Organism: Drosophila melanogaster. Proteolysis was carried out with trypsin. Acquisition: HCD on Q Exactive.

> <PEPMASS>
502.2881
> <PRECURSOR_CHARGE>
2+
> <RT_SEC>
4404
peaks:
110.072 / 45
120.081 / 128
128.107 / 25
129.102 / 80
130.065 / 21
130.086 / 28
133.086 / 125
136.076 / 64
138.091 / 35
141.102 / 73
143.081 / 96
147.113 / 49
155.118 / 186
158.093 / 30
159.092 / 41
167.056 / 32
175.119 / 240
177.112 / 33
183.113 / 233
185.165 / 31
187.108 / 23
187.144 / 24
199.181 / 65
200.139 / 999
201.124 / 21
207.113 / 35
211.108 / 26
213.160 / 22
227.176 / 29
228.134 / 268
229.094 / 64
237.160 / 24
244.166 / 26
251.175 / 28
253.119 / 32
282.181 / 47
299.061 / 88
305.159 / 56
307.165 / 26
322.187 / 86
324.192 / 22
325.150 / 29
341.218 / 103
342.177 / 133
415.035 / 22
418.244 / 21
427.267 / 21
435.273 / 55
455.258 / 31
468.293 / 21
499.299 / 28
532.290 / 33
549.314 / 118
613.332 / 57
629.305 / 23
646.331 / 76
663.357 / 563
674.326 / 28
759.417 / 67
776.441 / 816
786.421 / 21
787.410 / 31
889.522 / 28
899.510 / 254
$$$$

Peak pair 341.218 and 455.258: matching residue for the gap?
Difference 114.040, in line with asparagine (N) (residue mass 114.043).

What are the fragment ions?
| m/z | ion |
|---|---|
| 120.081 | Imm-F |
| 158.093 | y(1)-NH3 |
| 175.119 | y(1) |
| 199.181 | int(LL-CO) |
| 200.139 | a(2) |
| 211.108 | b(2)-NH3 |
| 227.176 | int(LL) |
| 228.134 | b(2) |
| 229.094 | int(NN) |
| 305.159 | y(2)-NH3 |
| 322.187 | y(2) |
| 324.192 | b(3)-NH3 |
| 341.218 | b(3) |
| 342.177 | int(LNN) |
| 418.244 | y(3)-NH3 |
| 427.267 | a(4) |
| 435.273 | y(3) |
| 455.258 | b(4) |
| 532.290 | y(4)-NH3 |
| 549.314 | y(4) |
| 646.331 | y(5)-NH3 |
| 663.357 | y(5) |
| 759.417 | y(6)-NH3 |
| 776.441 | y(6) |
| 889.522 | y(7) |

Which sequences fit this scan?
- NLLNNLFR, near certain

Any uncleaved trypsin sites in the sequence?
None were missed.

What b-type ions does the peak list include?
b2, b3 and b4.

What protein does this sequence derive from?
Zinc finger protein on ecdysone puffs (Pep, P41073), residues 91 to 98; it is shared, with other genes numbering 2.

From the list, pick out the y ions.
y1, y2, y3, y4, y5, y6 and y7.